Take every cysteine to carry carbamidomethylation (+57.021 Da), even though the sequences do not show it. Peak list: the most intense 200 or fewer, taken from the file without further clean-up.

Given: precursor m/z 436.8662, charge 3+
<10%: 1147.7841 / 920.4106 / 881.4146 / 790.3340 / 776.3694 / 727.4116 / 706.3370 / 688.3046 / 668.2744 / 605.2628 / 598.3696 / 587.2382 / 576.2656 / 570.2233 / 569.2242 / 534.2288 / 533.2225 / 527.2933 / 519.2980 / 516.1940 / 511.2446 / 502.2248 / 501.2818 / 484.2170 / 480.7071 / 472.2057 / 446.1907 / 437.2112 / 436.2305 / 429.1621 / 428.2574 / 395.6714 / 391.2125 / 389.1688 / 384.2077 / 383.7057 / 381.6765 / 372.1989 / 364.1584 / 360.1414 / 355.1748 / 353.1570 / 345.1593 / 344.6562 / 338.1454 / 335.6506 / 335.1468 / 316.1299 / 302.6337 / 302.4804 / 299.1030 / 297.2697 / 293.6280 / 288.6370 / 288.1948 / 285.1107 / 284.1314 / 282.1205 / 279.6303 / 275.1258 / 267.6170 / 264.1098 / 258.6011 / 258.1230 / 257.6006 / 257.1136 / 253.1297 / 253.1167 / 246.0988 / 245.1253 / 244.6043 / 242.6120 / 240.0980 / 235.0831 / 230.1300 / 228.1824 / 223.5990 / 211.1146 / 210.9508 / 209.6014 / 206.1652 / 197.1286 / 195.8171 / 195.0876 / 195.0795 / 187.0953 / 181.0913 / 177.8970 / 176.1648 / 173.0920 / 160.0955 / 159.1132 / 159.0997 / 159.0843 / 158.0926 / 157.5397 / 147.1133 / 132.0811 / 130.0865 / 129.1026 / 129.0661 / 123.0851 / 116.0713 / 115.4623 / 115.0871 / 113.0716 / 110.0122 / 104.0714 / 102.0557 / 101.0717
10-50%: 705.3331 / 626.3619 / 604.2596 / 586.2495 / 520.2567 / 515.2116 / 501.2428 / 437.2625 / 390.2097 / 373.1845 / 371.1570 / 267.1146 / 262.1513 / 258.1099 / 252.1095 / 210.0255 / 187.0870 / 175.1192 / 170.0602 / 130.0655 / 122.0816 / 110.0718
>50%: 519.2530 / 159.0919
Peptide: NHHGSAWEQSR (confidence 99%)
Modifications: none
Molecular formula: C54H77N21O18
Precursor error: +0.9 ppm
Explained intensity: 64%
Bond coverage: 9 of 10
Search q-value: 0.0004
Precursor neutral mass: 1307.577 Da
Peak annotations: [(101.0717, "Imm-Q"), (102.0557, "Imm-E"), (110.0718, "Imm-H"), (158.0926, "y1-NH3"), (159.0919, "Imm-W"), (160.0955, "Imm-W 13C"), (175.1192, "y1"), (187.0953, "y3-NH3^2+"), (195.0876, "b3^2+"), (223.5990, "b4^2+"), (230.1300, "internal-AW-CO"), (235.0831, "b2-NH3"), (245.1253, "y2-NH3"), (252.1095, "b2"), (258.1099, "b5-H2O^2+"), (258.1230, "internal-AW"), (262.1513, "y2"), (264.1098, "internal-HGS-H2O"), (267.1146, "b5^2+"), (267.6170, "b5^2+ 13C"), (275.1258, "internal-HH"), (282.1205, "internal-HGS"), (293.6280, "b6-H2O^2+"), (302.6337, "b6^2+"), (316.1299, "internal-WE"), (344.6562, "y5-NH3^2+"), (345.1593, "internal-SAW"), (353.1570, "internal-HGSA"), (371.1570, "b3-H2O"), (372.1989, "y3-H2O"), (373.1845, "y3-NH3"), (389.1688, "b3"), (390.2097, "y3"), (391.2125, "y3 13C"), (395.6714, "b7^2+"), (429.1621, "b4-NH3"), (446.1907, "b4"), (501.2428, "y4-H2O"), (502.2248, "y4-NH3"), (515.2116, "b5-H2O"), (516.1940, "b5-NH3"), (519.2530, "y4"), (520.2567, "y4 13C"), (533.2225, "b5"), (534.2288, "b5 13C"), (576.2656, "a6"), (586.2495, "b6-H2O"), (587.2382, "b6-NH3"), (604.2596, "b6"), (605.2628, "b6 13C"), (688.3046, "y5-NH3"), (705.3331, "y5"), (706.3370, "y5 13C"), (776.3694, "y6"), (790.3340, "b7")]

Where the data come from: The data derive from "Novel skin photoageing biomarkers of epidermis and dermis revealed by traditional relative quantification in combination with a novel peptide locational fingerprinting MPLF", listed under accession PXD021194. The sample comes from Homo sapiens. Recorded for this sample: material: skin epidermis. The enzyme used for digestion was trypsin. Measured on Q Exactive (HCD).